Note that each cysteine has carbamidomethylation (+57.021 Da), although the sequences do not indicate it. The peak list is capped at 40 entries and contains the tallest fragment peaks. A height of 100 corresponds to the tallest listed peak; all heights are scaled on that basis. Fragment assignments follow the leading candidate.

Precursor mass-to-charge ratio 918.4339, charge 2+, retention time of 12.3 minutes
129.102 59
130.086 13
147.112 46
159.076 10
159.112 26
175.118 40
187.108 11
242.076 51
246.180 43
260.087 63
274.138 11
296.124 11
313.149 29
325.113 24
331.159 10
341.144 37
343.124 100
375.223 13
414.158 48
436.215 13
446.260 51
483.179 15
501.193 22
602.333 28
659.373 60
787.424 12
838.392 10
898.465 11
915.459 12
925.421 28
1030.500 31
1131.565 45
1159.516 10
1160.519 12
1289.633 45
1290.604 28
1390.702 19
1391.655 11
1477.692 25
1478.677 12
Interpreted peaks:
129.102 → y1-H2O
130.086 → y1-NH3
147.112 → y1
159.076 → internal-TG
159.112 → internal-SV-CO
187.108 → internal-SV
242.076 → b3-H2O
246.180 → y2
260.087 → b3
274.138 → internal-SVS
341.144 → b4-H2O
375.223 → y3
446.260 → y4
659.373 → y7
787.424 → y8
898.465 → y9-NH3
1030.500 → y10
1131.565 → y11
1289.633 → y13
1390.702 → y14
1477.692 → y15
Peptide call: GDSVSTGTTDQQGGVAEVK
Match probability: 0.99
Runners-up: none
Mods: none
Formula: C73H122N22O33
Precursor mass error: -0.7 ppm
Intensity explained: 59%
Backbone bonds with an ion: 12 of 18
From protein: Guided entry of tail-anchored proteins factor CAMLG (CAMLG, P49069)
Residues: 88-106
Protein's organism: Homo sapiens
Residues the ladder does not order: G1-S3, G7-T8, D10-Q11, G13-V15

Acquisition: In terms of species, the sample is from Homo sapiens. Precursor fragmentation: HCD.